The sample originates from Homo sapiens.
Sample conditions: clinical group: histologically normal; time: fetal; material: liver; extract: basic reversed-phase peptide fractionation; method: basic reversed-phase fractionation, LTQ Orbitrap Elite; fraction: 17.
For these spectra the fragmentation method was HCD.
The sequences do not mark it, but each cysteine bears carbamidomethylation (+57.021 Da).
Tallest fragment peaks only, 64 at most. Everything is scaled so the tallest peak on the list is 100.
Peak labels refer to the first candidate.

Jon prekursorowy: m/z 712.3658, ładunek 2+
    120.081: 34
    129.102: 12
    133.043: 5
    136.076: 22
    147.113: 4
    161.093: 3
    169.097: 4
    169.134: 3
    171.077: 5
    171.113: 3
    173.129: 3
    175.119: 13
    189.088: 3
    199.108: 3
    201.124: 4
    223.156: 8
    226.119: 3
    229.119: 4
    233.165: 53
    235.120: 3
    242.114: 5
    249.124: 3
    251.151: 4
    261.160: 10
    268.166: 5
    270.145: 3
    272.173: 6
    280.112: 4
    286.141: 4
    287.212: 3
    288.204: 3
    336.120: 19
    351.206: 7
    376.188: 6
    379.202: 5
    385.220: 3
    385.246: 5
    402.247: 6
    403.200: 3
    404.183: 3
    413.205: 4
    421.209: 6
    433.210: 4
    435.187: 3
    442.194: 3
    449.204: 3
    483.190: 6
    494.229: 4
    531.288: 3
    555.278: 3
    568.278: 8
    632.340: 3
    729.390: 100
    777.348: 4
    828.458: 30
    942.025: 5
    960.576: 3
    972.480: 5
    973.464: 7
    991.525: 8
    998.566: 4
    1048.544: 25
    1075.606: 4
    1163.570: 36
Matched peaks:
120.081  imm(F)
136.076  imm(Y)
171.113  internal PT-CO
175.119  y1
199.108  internal PT
201.124  internal LD-CO
229.119  internal LD
233.165  a2
261.160  b2
286.141  internal LDG
288.204  y2
336.120  internal DGY
376.188  b3
385.220  y3-NH3
402.247  y3
433.210  b4
435.187  internal DGYV
442.194  internal PTEN
449.204  internal LDGY
531.288  y4
555.278  internal PTENL
632.340  y5
729.390  y6
828.458  y7
991.525  y8
1048.544  y9
1163.570  y10
Top candidate: FLDGYVPTENLR
Conf.: 99%
Error: +1.9 ppm | Bonds covered: 10 of 11 | Observed mass: 1422.717 Da | Stretches of unproven order: F1-L2